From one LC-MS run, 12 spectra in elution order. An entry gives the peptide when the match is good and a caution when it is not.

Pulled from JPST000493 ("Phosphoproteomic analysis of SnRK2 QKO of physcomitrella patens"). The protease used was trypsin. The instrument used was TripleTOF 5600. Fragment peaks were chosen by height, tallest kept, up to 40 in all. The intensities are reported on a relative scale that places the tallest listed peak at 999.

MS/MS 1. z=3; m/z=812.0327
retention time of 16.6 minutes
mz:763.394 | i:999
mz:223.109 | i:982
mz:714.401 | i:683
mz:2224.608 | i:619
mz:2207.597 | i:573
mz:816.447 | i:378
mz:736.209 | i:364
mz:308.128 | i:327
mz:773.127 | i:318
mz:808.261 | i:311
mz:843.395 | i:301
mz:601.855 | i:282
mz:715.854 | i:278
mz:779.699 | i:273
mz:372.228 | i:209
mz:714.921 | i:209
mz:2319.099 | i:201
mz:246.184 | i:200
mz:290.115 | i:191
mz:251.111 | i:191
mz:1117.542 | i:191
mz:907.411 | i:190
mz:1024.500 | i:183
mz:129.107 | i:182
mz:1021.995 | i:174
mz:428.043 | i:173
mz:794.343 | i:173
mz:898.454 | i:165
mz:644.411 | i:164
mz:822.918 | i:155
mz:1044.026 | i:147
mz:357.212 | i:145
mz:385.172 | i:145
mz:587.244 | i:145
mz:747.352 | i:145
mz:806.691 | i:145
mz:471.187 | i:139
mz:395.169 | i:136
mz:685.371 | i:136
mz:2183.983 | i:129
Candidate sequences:
1. S[Phospho]YGSQTSGRPSESDVGDVAVEVK (very weak, 30%)
2. SYGSQT[Phospho]SGRPSESDVGDVAVEVK (very weak, 10%)
3. SYGSQTS[Phospho]GRPSESDVGDVAVEVK (very weak, 5%)
4. SYGS[Phospho]QTSGRPSESDVGDVAVEVK (very weak, 5%)
5. anything else (weak, 50%)
Localization is not certain.
Neutral mass: 2433.076 Da
Assignments, taking the likeliest candidate: y2 +VK = 246.184, y8 = 816.447, y14++ = 715.854, y3-H2O = 357.212, b3-H3PO4 = 290.115

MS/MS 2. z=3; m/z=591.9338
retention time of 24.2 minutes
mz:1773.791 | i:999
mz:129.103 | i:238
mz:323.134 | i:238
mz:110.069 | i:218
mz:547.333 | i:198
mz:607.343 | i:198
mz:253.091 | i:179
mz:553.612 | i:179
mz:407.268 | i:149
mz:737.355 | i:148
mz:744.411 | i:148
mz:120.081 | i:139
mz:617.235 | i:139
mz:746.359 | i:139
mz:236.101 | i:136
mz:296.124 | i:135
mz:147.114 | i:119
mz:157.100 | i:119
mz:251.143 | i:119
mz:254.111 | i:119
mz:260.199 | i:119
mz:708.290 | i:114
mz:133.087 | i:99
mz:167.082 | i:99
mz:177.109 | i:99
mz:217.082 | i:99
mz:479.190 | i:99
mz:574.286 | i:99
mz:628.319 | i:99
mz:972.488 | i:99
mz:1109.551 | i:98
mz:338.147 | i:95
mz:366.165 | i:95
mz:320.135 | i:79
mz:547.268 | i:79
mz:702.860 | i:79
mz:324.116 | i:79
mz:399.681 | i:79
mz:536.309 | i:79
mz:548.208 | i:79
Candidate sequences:
1. SPSS[Phospho]PEHDLHAEFLK (moderate, 75%)
2. S[Phospho]PSSPEHDLHAEFLK (very weak, 15%)
Localization is not certain.
Neutral mass: 1772.780 Da
Assignments, taking the likeliest candidate: y1 +K = 147.114, y2 +L = 260.199, y3 +F = 407.268, y4 +E = 536.309, y5 +A = 607.343, y6 +H = 744.411, y1-H2O = 129.103, y12-H3PO4++ = 702.860, b2-H2O = 167.082, a2 = 157.100, precursor = 1773.791, int. HAE = 338.147, int. PEHD = 479.190, immonium F = 120.081

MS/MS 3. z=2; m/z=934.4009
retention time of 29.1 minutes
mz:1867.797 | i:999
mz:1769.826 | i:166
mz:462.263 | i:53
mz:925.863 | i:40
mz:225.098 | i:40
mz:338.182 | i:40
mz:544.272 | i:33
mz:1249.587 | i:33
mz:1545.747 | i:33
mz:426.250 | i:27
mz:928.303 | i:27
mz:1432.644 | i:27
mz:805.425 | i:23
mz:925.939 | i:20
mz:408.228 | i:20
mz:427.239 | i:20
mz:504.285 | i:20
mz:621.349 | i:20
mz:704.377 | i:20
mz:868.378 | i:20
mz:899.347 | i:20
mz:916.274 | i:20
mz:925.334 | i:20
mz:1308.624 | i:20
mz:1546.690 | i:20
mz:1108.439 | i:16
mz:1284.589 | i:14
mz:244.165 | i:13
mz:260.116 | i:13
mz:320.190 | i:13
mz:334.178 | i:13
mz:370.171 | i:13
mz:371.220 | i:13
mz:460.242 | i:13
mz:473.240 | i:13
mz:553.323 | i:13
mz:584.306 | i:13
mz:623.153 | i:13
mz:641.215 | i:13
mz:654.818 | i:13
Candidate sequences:
1. SHLS[Phospho]NDDDVTSLDELK (strong, 90%)
Error: -0.6 ppm | Neutral mass: 1866.787 Da
Assignments: y6 = 704.377, y7 +T = 805.425, y11 = 1249.587, b2 +SH = 225.098, b3 +L = 338.182, y13-H3PO4 = 1432.644, y14-H3PO4 = 1545.747, precursor = 1867.797

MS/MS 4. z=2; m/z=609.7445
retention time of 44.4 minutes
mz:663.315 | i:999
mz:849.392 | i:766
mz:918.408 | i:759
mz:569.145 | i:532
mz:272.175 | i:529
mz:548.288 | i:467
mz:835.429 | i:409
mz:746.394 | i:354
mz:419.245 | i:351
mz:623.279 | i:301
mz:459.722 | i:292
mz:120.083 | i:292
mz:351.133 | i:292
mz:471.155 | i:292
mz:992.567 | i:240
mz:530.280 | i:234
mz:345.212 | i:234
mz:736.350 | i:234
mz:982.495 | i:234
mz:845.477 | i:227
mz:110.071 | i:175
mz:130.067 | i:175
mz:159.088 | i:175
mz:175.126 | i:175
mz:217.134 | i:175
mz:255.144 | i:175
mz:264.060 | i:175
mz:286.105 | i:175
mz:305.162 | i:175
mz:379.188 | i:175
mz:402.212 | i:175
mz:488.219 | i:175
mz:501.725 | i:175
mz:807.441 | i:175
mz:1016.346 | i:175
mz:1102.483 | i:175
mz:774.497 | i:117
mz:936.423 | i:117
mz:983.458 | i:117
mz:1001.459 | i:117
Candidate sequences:
1. T[Phospho]TSWDEFPR (weak, 55%)
2. TT[Phospho]SWDEFPR (very weak, 25%)
3. TTS[Phospho]WDEFPR (very weak, 20%)
Localization is not certain.
Neutral mass: 1217.474 Da
Assignments, taking the likeliest candidate: y2 +PR = 272.175, y3 +F = 419.245, y4 +E = 548.288, y5 +D = 663.315, y6 +W = 849.392, y7 +S = 936.423, y2-NH3 = 255.144, y3-NH3 = 402.212, y4-H2O = 530.280, y7-H2O = 918.408, immonium F = 120.083

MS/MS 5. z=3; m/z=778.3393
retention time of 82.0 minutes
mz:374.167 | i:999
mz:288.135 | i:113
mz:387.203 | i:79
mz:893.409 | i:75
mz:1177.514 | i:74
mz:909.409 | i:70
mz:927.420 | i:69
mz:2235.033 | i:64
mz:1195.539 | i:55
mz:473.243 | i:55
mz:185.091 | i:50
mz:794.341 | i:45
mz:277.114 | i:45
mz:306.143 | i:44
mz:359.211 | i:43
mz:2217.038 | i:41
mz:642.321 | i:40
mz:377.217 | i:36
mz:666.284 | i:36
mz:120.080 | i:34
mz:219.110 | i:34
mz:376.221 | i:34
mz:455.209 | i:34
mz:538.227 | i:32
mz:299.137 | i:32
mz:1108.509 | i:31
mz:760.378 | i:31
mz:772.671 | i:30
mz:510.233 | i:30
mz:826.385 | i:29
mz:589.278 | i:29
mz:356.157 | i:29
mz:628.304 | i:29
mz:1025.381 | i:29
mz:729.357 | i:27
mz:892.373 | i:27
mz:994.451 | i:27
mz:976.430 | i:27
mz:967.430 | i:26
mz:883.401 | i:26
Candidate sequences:
1. LDDGHQQVTGGSITS[Phospho]DHEAGTK (moderate, 65%)
2. LDDGHQQVTGGSIT[Phospho]SDHEAGTK (very weak, 35%)
Localization is not certain.
Neutral mass: 2331.996 Da
Assignments, taking the likeliest candidate: y4 = 376.221, y6 +HE = 642.321, y9 +TS[Phospho]D = 1025.381, b5 = 538.227, b6 +Q = 666.284, b7 +Q = 794.341, b8 +V = 893.409, b9 +T = 994.451, b11 +GG = 1108.509, b12 +S = 1195.539, y8-H3PO4 = 826.385, y9-H3PO4 = 927.420, b9-H2O = 976.430, b12-H2O = 1177.514, a5 = 510.233, precursor-NH3+++ = 772.671

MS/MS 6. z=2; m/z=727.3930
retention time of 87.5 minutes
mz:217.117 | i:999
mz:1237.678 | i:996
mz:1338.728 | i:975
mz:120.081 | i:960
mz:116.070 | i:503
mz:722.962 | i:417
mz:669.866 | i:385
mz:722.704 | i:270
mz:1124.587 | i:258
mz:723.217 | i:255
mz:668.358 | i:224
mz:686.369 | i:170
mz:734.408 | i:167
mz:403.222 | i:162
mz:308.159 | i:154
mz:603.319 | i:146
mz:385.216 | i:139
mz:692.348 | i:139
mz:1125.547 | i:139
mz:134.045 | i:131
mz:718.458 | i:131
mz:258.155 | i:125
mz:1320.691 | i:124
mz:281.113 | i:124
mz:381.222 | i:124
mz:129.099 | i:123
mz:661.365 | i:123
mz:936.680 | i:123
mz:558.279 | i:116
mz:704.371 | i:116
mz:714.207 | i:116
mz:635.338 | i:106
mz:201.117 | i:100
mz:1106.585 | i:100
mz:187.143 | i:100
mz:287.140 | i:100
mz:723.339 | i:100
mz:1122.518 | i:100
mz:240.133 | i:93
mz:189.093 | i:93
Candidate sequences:
1. STLTTTVEKYITP (strong, 90%)
Error: +0.2 ppm | Neutral mass: 1452.771 Da
Assignments: y1 +P = 116.070, y2 +T = 217.117, b4 = 403.222, b7 +TTV = 704.371, b10 +EKY = 1124.587, b11 +I = 1237.678, b12 +T = 1338.728, b12++ = 669.866, b4-H2O = 385.216, b7-H2O = 686.369, b10-H2O = 1106.585, b12-H2O = 1320.691, b12-NH3++ = 661.365

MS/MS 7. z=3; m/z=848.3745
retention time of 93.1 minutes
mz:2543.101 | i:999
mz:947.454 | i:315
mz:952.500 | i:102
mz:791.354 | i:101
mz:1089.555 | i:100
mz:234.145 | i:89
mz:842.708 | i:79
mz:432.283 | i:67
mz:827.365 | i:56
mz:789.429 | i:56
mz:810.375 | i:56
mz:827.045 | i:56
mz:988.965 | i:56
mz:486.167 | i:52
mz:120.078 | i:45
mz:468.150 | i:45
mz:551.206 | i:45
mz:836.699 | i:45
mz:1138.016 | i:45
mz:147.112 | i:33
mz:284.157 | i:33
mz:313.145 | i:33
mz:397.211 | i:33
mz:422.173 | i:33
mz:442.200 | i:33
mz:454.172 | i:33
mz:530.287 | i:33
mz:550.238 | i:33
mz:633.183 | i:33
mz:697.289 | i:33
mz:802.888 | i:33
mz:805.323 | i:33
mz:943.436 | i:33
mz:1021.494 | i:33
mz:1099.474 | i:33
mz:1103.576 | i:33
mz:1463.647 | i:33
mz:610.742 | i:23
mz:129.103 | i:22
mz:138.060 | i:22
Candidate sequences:
1. NGPSM[Oxidation]M[Oxidation]PGGTEEAYHYIEDVVSK (strong, 90%)
Error: +1.0 ppm | Neutral mass: 2542.102 Da
Assignments: y1 +K = 147.112, y2 +S = 234.145, y4 +VV = 432.283, y7 +IED = 789.429, y8 +Y = 952.500, y9 +H = 1089.555, y17++ = 947.454, y20++ +SM[Oxidation]M[Oxidation] = 1138.016, y21+++ +P = 791.354, y1-H2O = 129.103, y5-NH3 = 530.287, b5-NH3 = 486.167, precursor-CH4SO+++ = 827.045, precursor-NH3+++ = 842.708, precursor = 2543.101

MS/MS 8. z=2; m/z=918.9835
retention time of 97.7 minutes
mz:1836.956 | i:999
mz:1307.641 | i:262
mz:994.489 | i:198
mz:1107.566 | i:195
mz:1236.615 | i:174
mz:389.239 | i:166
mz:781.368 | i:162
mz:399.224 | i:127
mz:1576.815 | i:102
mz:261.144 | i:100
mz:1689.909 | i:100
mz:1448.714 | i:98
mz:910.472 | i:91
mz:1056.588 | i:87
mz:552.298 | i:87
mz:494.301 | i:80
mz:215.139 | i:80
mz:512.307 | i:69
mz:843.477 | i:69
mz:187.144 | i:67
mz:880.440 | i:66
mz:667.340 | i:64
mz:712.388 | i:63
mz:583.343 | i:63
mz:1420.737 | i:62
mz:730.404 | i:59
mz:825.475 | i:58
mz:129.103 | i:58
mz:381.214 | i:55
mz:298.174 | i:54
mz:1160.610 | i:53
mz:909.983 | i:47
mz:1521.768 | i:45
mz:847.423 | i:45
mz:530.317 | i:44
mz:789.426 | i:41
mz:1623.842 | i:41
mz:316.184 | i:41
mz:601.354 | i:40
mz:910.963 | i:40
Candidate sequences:
1. LTTTIATSNM[Oxidation]HLFDKK (strong, 90%)
Error: +4.0 ppm | Neutral mass: 1835.952 Da
Assignments: y10 = 1236.615, y11 +A = 1307.641, y12 +I = 1420.737, y13 +T = 1521.768, b2 +LT = 215.139, b3 +T = 316.184, b5 +TI = 530.317, b6 +A = 601.354, b8 +TS = 789.426, y1-H2O = 129.103, b3-H2O = 298.174, b4-H2O = 399.224, b5-H2O = 512.307, b6-H2O = 583.343, a2 = 187.144, precursor-H2O++ = 909.983, precursor-NH3++ = 910.472, precursor = 1836.956

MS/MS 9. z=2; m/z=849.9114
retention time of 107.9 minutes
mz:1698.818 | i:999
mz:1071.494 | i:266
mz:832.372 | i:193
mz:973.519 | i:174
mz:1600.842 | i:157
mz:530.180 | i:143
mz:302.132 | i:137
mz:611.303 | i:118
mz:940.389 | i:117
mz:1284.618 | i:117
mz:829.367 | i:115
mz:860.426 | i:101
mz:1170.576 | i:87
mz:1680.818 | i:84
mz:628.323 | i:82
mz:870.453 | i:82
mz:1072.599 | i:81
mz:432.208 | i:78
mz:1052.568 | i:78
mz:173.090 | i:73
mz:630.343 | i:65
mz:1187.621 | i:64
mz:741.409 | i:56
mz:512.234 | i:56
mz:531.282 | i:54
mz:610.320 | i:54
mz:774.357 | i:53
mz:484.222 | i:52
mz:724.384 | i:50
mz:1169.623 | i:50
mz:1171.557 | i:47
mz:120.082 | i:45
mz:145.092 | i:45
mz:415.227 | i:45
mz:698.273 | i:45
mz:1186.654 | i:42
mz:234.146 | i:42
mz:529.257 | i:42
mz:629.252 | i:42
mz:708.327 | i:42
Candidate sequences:
1. TAELNVLETVVS[Phospho]ESK (moderate, 70%)
2. TAELNVLETVVSES[Phospho]K (very weak, 30%)
Localization is not certain.
Neutral mass: 1697.808 Da
Assignments, taking the likeliest candidate: y2 +SK = 234.146, y4 +S[Phospho]E = 530.180, y5 +V = 629.252, y7 +TV = 829.367, y9 +LE = 1071.494, y10 +V = 1170.576, y11 +N = 1284.618, b2 +TA = 173.090, b3 +E = 302.132, b4 +L = 415.227, b5 +N = 529.257, b6 +V = 628.323, b7 +L = 741.409, b8 +E = 870.453, b11 +TVV = 1169.623, y4-H3PO4 = 432.208, y5-H3PO4 = 531.282, y6-H3PO4 = 630.343, y8-H3PO4 = 860.426, y8-H2O = 940.389, y9-H3PO4 = 973.519, y10-H3PO4 = 1072.599, y11-H3PO4 = 1186.654, b5-NH3 = 512.234, b6-H2O = 610.320, b6-NH3 = 611.303, b7-NH3 = 724.384, b10-H2O = 1052.568, precursor = 1698.818

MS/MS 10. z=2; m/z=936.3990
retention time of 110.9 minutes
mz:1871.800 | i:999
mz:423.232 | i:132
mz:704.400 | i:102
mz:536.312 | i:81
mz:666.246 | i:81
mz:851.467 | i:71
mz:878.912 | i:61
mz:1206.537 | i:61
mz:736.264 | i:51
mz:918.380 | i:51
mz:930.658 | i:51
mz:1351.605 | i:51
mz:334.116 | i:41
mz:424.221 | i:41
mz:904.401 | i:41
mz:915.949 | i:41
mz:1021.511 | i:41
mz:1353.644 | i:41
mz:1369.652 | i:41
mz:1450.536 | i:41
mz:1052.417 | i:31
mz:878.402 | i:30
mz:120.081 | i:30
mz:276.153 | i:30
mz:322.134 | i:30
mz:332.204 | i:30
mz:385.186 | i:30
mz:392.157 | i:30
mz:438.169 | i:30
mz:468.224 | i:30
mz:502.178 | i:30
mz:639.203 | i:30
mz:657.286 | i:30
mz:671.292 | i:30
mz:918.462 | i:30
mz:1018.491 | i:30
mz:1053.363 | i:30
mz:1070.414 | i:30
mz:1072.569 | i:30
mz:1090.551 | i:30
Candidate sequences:
1. AM[Oxidation]DANFSTS[Phospho]FPAIFEK (weak, 40%)
2. AM[Oxidation]DANFS[Phospho]TSFPAIFEK (very weak, 30%)
3. AM[Oxidation]DANFST[Phospho]SFPAIFEK (very weak, 20%)
Localization is not certain.
Neutral mass: 1870.783 Da
Assignments, taking the likeliest candidate: y2 +EK = 276.153, y3 +F = 423.232, y4 +I = 536.312, y6 +PA = 704.400, y7 +F = 851.467, y10 +STS[Phospho] = 1206.537, b6 = 666.246, y12-H3PO4 = 1369.652, b7-NH3 = 736.264, b10-H3PO4 = 1070.414, b13-H3PO4 = 1351.605, precursor-CH4SO++ = 904.401, precursor = 1871.800, immonium F = 120.081

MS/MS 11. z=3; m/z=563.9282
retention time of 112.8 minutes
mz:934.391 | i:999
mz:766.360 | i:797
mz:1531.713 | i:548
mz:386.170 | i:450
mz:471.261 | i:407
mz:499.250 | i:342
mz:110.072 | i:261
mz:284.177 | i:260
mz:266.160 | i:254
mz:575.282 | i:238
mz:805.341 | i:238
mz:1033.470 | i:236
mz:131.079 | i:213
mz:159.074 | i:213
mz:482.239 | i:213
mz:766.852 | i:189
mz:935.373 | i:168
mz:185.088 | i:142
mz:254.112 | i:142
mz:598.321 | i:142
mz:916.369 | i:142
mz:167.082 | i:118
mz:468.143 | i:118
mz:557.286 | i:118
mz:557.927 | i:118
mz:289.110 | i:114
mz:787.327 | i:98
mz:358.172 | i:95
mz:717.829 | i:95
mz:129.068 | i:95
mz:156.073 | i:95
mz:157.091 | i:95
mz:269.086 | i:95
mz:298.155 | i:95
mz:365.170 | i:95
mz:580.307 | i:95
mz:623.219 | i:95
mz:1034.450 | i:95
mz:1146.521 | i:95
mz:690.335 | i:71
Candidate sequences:
1. GTPSSNLVEDDSGFHK (strong, 90%)
Error: -0.8 ppm | Neutral mass: 1688.763 Da
Assignments: y7 = 805.341, y8 +E = 934.391, y9 +V = 1033.470, y10 +L = 1146.521, y13++ +SSN = 717.829, y14 +P = 1531.713, y14++ = 766.360, b2 +GT = 159.074, y2-H2O = 266.160, y5-H2O = 557.286, y7-H2O = 787.327, y8-H2O = 916.369, a2 = 131.079, precursor-H2O+++ = 557.927, int. PSSN = 386.170, int. PSSNL = 499.250, int. PSSNLV = 598.321, immonium H = 110.072

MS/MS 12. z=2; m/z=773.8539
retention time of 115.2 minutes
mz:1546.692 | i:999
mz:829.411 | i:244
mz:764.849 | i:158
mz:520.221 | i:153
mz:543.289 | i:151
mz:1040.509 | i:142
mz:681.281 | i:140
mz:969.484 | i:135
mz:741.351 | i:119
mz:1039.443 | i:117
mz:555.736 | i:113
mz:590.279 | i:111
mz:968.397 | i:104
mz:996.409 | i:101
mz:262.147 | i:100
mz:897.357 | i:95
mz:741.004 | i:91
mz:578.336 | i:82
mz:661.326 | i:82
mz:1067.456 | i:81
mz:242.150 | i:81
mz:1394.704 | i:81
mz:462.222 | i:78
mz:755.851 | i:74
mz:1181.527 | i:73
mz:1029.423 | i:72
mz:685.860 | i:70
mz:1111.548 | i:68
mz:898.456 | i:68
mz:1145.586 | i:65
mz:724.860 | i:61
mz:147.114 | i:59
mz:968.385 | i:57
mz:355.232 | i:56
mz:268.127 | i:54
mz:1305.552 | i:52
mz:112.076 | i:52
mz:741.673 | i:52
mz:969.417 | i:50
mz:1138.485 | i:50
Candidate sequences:
1. IQLYSM[Oxidation]AT[Phospho]PNGQK (weak, 50%)
2. IQLYS[Phospho]M[Oxidation]ATPNGQK (very weak, 30%)
3. IQLY[Phospho]SM[Oxidation]ATPNGQK (very weak, 10%)
Localization is not certain.
Neutral mass: 1545.693 Da
Assignments, taking the likeliest candidate: y1 +K = 147.114, y5 = 543.289, y9 = 1029.423, y11 +LY = 1305.552, b2 +IQ = 242.150, b3 +L = 355.232, precursor-H3PO4++ = 724.860, precursor-H2O++ = 764.849, precursor = 1546.692